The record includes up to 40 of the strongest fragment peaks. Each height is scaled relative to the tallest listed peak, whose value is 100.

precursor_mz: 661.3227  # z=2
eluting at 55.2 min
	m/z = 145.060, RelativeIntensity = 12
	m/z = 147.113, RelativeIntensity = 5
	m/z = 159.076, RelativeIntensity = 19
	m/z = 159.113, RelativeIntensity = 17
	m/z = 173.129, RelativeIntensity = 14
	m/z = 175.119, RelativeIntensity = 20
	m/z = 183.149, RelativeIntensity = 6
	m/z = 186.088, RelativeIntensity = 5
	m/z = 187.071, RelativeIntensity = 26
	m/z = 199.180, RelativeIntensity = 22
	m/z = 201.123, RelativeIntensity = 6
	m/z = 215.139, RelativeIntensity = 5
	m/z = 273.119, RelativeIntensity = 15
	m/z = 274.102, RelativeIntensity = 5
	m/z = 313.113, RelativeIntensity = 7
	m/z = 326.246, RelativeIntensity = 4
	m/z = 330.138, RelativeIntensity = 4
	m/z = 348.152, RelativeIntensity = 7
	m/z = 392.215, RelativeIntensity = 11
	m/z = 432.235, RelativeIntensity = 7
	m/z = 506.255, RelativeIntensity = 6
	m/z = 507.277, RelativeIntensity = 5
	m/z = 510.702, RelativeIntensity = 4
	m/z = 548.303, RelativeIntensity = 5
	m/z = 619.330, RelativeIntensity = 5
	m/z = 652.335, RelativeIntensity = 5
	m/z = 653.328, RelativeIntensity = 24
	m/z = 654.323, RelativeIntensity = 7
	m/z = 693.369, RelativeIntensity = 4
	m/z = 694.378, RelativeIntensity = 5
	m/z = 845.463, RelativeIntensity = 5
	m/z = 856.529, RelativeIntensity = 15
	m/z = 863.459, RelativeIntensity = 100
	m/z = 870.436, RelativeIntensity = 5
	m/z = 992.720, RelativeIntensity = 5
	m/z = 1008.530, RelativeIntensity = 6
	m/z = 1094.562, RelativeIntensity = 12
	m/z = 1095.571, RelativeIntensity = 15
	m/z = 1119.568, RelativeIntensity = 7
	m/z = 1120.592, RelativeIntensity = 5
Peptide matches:
* DASGQPIFNSSAK	near certain
Mods: none
Chemical formula: C56H88N16O21
Monoisotopic mass: 1320.6310 Da
Bonds covered: 7 of 12
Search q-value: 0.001
Observed mass: 1320.631 Da
Stretches of unproven order: D1-A2, G4-Q5, P6-I7, S10-A12
Ions assigned: int. SG = 145.06, y1 = 147.11, a2 = 159.08, int. GQ = 186.09, b2 = 187.07, y2-NH3 = 201.12, int. SGQ = 273.12, b3 = 274.10, b4-H2O = 313.11, y4 = 392.22, y8 2+ = 432.24, y5 = 506.26, y6 = 653.33, y8-H2O = 845.46, y8 = 863.46

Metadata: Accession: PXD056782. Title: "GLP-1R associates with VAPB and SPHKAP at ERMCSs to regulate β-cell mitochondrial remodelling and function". Sample: Rattus norvegicus. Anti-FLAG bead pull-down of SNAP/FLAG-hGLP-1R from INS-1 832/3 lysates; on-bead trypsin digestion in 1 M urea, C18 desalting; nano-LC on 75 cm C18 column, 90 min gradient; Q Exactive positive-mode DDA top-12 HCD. Conditions of this sample: material: beta cell line (insulinoma cells); extract: anti-FLAG co-immunoprecipitate, on-bead tryptic digest. Protein cleavage by trypsin. Run on Q Exactive, fragmented with HCD.